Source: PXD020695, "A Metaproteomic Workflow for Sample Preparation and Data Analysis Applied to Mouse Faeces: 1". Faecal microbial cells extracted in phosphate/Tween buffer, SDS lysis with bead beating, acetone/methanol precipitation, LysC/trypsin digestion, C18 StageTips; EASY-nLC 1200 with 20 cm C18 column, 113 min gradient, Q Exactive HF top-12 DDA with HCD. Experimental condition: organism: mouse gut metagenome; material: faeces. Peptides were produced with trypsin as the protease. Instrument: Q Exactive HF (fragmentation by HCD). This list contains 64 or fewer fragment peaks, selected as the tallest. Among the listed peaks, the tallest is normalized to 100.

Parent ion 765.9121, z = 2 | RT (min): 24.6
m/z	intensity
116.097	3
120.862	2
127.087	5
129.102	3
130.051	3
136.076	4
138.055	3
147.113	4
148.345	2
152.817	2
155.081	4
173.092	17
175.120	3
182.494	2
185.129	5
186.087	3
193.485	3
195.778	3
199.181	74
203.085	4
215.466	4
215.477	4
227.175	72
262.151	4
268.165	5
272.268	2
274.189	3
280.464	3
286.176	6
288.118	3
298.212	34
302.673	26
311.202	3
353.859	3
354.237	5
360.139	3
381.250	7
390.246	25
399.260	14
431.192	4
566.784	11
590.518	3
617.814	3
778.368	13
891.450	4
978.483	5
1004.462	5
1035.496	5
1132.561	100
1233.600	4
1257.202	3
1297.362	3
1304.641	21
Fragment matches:
1132.561: y11
199.181: a2
227.175: b2
298.212: b3
390.246: y3
1304.641: y13
173.092: internal AT
399.260: b4
778.368: y7
566.784: y11++
381.250: b4-H2O
286.176: internal IAT
185.129: internal IA
127.087: internal PG-CO
268.165: internal IAT-H2O
1035.496: y10
978.483: y9
1233.600: y12
147.113: y1
155.081: internal PG
891.450: y8
129.102: y1-H2O
First choice: IIATPGSLGESDSRK (prob. 99%)
Mods: none
Molecular formula: C64H111N19O24
Calculated monoisotopic mass: 1529.8049 Da
Precursor error: +3.1 ppm
Share of listed intensity explained: 78%
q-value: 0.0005
Observed mass: 1529.810 Da
Residues whose order the peaks leave open: G9-D12, S13-R14